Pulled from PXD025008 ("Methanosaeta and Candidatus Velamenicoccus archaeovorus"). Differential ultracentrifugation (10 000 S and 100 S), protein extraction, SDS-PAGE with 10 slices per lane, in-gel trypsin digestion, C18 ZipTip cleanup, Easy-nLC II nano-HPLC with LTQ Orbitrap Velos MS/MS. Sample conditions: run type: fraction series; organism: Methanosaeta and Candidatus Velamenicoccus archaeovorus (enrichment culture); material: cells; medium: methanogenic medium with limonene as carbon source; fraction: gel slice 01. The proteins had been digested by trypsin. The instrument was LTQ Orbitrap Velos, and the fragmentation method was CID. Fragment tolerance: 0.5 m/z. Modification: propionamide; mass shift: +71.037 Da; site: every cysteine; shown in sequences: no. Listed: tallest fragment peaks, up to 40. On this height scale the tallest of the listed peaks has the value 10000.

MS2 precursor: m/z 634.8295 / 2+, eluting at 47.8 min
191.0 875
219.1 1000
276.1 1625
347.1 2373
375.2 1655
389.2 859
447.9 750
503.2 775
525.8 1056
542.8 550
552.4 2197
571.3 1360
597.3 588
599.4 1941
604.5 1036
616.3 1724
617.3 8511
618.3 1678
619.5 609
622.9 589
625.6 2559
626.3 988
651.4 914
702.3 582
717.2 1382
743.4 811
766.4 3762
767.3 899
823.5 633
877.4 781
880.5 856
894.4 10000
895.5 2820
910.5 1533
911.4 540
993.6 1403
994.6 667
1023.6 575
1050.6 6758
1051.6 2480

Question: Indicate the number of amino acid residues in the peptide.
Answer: Residue count: 11.

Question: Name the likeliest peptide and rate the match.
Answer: AFGVQDVYIEK [0.99]

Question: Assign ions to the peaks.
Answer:
894.4 → y7
1050.6 → y9
766.4 → y6
895.5 → y7 isotope
625.6 → parent-H2O++
1051.6 → y9 isotope
347.1 → a4
552.4 → y4
599.4 → y10++
375.2 → b4
276.1 → b3 or y2
993.6 → y8 or b9
717.2 → b7
525.8 → y9++
219.1 → b2
651.4 → y5
767.3 → y6 isotope
191.0 → a2
389.2 → y3
880.5 → b8
877.4 → y7-NH3
503.2 → b5
447.9 → y7++

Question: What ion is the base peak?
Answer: The peak at m/z 894.4 is y7: the last 7 residues (QDVYIEK), charge 1+.

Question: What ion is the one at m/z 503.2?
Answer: That's b5 at m/z 503.2, in other words the first 5 residues (AFGVQ), charge 1+.

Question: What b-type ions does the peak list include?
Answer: b2, b4, b5, b7 and b8.

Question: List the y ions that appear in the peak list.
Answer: y3, y4, y5, y6, y7, y9 and y10.